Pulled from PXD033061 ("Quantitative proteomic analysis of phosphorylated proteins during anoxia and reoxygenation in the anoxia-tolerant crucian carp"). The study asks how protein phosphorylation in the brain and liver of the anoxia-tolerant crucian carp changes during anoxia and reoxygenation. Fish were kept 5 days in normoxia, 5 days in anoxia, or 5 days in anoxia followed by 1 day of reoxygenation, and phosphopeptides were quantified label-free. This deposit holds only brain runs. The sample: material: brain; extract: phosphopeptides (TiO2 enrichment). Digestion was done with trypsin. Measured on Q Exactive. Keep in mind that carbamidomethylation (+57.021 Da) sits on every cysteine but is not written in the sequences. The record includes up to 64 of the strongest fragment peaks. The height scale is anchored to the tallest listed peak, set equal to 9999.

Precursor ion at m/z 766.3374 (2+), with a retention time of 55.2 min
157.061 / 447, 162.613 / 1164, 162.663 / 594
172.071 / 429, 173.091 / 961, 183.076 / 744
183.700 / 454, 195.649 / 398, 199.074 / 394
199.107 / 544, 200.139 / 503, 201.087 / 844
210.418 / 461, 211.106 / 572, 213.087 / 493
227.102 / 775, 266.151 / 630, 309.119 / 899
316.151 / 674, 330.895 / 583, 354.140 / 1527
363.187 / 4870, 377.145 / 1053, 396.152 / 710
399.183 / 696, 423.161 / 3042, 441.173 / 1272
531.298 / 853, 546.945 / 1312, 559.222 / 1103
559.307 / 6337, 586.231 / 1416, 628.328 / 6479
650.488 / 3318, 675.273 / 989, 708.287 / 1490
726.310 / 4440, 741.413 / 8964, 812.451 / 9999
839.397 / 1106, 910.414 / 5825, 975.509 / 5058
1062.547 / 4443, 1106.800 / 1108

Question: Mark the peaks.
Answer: 363.187 is y3 +SEK; 559.307 is y5 +PV; 726.310 is y6 +S(+79.97); 839.397 is y7 +I; 910.414 is y8 +A; 201.087 is b2 +EA; 628.328 is y6-H3PO4; 708.287 is y6-H2O; 741.413 is y7-H3PO4; 812.451 is y8-H3PO4; 975.509 is y9-H3PO4; 1062.547 is y10-H3PO4; 183.076 is b2-H2O; 354.140 is b4-H2O; 441.173 is b5-H2O; 675.273 is b7-H2O; 173.091 is a2; 172.071 is GN internal; 316.151 is VSE internal

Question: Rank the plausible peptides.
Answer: EAGNSYAIS(+79.97)PVSEK
Confidence: very strong, 99%
Competing matches: -

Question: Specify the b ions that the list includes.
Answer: b2.

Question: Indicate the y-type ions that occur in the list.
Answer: y3, y5, y6, y7 and y8.

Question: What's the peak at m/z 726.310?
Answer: m/z 726.310 is y6: the last 6 residues (SPVSEK), charge 1+.

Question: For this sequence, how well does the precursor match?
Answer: By calculation the m/z is 766.3374, which means an error of 0.0 ppm.